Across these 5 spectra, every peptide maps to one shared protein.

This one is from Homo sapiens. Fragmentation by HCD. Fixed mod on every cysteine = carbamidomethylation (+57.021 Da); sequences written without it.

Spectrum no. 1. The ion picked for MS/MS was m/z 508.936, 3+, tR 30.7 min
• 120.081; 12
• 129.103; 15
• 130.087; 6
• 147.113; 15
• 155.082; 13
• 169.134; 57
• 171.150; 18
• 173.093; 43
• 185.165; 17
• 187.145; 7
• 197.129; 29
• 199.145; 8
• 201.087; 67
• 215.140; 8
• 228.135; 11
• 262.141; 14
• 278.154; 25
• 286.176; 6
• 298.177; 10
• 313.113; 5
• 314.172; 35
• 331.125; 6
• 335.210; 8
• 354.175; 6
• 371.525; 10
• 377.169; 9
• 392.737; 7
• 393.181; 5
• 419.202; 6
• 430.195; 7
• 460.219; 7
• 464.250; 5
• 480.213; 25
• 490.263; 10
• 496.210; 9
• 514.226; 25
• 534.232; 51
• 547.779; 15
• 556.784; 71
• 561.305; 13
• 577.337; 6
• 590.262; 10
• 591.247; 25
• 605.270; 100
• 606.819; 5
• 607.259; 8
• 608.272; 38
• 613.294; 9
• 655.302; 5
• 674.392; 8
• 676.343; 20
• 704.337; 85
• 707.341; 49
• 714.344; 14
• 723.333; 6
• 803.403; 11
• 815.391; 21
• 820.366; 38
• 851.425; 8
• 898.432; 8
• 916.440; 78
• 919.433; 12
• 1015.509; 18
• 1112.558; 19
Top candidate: AEIVPVTTTVHDDK
Confidence in the match: 0.99
Labelled peaks:
129.103 y(1)-H2O
130.087 y(1)-NH3
147.113 y(1)
173.093 a(2)
201.087 b(2)
262.141 y(2)
286.176 a(3)
298.177 internal PVT
314.172 b(3)
377.169 y(3)
514.226 y(4)
547.779 y(10)-H2O 2+
556.784 y(10) 2+
613.294 y(5)
714.344 y(6)
815.391 y(7)
898.432 y(8)-H2O
916.440 y(8)
1015.509 y(9)
1112.558 y(10)

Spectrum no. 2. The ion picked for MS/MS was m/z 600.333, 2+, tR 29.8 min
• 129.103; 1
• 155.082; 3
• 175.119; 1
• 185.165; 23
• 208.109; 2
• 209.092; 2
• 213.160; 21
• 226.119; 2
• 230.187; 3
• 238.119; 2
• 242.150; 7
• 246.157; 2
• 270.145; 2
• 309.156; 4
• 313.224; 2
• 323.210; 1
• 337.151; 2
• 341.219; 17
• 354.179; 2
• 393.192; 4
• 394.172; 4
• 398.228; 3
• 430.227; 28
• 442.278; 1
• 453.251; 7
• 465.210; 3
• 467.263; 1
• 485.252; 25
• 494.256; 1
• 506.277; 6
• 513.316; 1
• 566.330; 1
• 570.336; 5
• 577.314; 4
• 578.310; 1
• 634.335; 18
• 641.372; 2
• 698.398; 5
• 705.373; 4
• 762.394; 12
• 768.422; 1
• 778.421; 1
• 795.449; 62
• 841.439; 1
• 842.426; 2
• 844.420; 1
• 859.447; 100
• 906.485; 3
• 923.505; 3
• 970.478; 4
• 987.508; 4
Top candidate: VLQPGAGAIM[+15.9949]AR
Confidence in the match: 0.99
Labelled peaks:
155.082 internal PG
175.119 y(1)
185.165 a(2)
213.160 b(2)
226.119 internal QP
242.150 internal LQ
246.157 y(2)
309.156 y(6)-NH3 2+
313.224 a(3)
323.210 b(3)-H2O
341.219 b(3)
354.179 internal QPGA
393.192 y(3)
398.228 y(9)-CH4SO 2+
430.227 y(9) 2+
442.278 y(4)-CH4SO
467.263 internal PGAGAI
494.256 y(10) 2+
506.277 y(4)
513.316 y(5)-CH4SO
566.330 b(6)
570.336 y(6)-CH4SO
577.314 y(5)
634.335 y(6)
641.372 y(7)-CH4SO
698.398 y(8)-CH4SO
705.373 y(7)
762.394 y(8)
795.449 y(9)-CH4SO
842.426 y(9)-NH3
859.447 y(9)
923.505 y(10)-CH4SO
970.478 y(10)-NH3
987.508 y(10)

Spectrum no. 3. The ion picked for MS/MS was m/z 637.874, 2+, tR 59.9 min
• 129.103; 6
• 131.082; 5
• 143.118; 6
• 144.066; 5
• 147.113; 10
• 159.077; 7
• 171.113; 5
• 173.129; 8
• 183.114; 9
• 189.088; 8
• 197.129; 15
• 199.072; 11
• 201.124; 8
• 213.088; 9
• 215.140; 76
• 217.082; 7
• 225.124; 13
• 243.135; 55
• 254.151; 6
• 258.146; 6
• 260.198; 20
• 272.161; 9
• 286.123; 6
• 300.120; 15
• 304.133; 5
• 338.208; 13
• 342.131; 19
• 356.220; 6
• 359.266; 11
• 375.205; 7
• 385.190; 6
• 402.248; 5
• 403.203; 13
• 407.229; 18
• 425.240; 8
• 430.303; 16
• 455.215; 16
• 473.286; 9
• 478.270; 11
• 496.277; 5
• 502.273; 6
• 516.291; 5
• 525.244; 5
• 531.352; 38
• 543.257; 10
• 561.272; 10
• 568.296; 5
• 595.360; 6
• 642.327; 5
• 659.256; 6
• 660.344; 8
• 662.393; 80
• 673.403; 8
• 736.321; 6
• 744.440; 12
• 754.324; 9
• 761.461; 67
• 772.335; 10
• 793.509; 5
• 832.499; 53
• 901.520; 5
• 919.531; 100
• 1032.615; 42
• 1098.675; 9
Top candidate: ELLSAVMTAVLK
Confidence in the match: 0.99
Labelled peaks:
129.103 y(1)-H2O
131.082 internal SA-CO
143.118 internal AV-CO
147.113 y(1)
159.077 internal SA
171.113 internal AV
173.129 internal LS-CO
183.114 internal LS-H2O
201.124 internal LS
215.140 a(2)
225.124 b(2)-H2O
243.135 b(2)
254.151 internal LSA-H2O
258.146 internal SAV
260.198 y(2)
272.161 internal LSA
286.123 internal MTA-H2O
304.133 internal MTA
338.208 b(3)-H2O
356.220 b(3)
359.266 y(3)
403.203 internal AVMT
425.240 b(4)-H2O
430.303 y(4)
496.277 b(5)-H2O
531.352 y(5)
662.393 y(6)
744.440 y(7)-NH3
761.461 y(7)
832.499 y(8)
901.520 y(9)-H2O
919.531 y(9)
1032.615 y(10)

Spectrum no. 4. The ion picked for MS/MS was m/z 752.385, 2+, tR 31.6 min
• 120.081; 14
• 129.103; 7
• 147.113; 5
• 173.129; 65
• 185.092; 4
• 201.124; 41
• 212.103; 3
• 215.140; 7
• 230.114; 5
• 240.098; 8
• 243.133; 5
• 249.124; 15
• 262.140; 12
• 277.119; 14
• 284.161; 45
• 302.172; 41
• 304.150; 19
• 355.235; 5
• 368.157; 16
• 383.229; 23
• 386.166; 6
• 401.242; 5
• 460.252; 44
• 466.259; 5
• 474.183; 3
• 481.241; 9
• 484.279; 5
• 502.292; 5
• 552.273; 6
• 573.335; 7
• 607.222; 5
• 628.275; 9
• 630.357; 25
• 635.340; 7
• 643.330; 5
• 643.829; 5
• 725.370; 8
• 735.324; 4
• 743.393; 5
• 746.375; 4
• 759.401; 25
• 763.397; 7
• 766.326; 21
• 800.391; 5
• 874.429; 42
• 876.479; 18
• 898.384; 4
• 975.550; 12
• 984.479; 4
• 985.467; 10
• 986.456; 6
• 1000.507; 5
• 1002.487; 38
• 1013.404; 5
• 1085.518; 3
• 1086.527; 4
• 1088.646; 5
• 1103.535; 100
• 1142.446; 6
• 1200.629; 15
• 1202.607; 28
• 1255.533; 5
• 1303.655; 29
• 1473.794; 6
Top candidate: SITVTQDEGIRPST
Confidence in the match: 0.99
Labelled peaks:
173.129 a(2)
185.092 internal PS
201.124 b(2)
212.103 internal TQ-H2O
215.140 internal IT
230.114 internal TQ
284.161 b(3)-H2O
302.172 b(3)
304.150 y(3)
383.229 b(4)-H2O
401.242 b(4)
460.252 y(4)
474.183 internal TQDE
484.279 b(5)-H2O
502.292 b(5)
552.273 y(10) 2+
573.335 y(5)
630.357 b(6)
643.330 y(12)-H2O 2+
643.829 y(12)-H2O 2+ M+1
743.393 precursor-H2O 2+
759.401 y(7)
874.429 b(8)
984.479 y(9)-H2O
985.467 y(9)-NH3
1002.487 y(9)
1085.518 y(10)-H2O
1086.527 y(10)-H2O M+1
1103.535 y(10)
1200.629 b(11)
1202.607 y(11)
1303.655 y(12)

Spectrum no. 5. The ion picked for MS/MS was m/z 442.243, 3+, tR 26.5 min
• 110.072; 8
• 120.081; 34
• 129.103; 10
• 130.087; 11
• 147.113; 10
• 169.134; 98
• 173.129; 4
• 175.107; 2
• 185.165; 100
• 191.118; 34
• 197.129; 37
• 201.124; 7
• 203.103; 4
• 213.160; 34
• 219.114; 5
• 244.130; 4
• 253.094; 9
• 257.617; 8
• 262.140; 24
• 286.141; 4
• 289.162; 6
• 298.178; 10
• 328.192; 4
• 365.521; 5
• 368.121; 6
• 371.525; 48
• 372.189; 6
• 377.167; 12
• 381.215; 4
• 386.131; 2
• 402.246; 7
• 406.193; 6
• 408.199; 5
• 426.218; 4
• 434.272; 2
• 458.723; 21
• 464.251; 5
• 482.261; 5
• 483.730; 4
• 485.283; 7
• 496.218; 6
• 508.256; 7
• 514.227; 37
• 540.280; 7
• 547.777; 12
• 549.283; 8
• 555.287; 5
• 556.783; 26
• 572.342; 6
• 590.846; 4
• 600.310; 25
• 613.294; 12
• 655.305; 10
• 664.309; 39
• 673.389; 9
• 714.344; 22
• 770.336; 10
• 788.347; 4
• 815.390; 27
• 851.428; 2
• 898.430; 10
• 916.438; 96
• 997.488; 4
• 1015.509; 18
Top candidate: IVPVTTTVHDDK
Confidence in the match: 0.99
Labelled peaks:
110.072 imm H
129.103 y(1)-H2O
130.087 y(1)-NH3
147.113 y(1)
169.134 internal VP-CO
173.129 internal VT-CO
175.107 internal TT-CO
185.165 a(2)
197.129 internal VP
201.124 internal VT
203.103 internal TT
213.160 b(2)
244.130 y(2)-H2O
253.094 internal HD
257.617 y(4) 2+
262.140 y(2)
298.178 internal PVT
368.121 internal HDD
371.525 y(10) 3+
377.167 y(3)
408.199 y(7) 2+
458.723 y(8) 2+
496.218 y(4)-H2O
508.256 y(9) 2+
514.227 y(4)
547.777 y(10)-H2O 2+
556.783 y(10) 2+
613.294 y(5)
714.344 y(6)
815.390 y(7)
898.430 y(8)-H2O
916.438 y(8)
997.488 y(9)-H2O
1015.509 y(9)

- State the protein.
  3-ketoacyl-CoA thiolase, peroxisomal (ACAA1, P09110).

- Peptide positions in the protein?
  ELLSAVMTAVLK (63-74), VLQPGAGAIMAR (91-102), AEIVPVTTTVHDDK (221-234), IVPVTTTVHDDK (223-234), SITVTQDEGIRPST (239-252).

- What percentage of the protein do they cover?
  52 of the 424 residues, or 12%.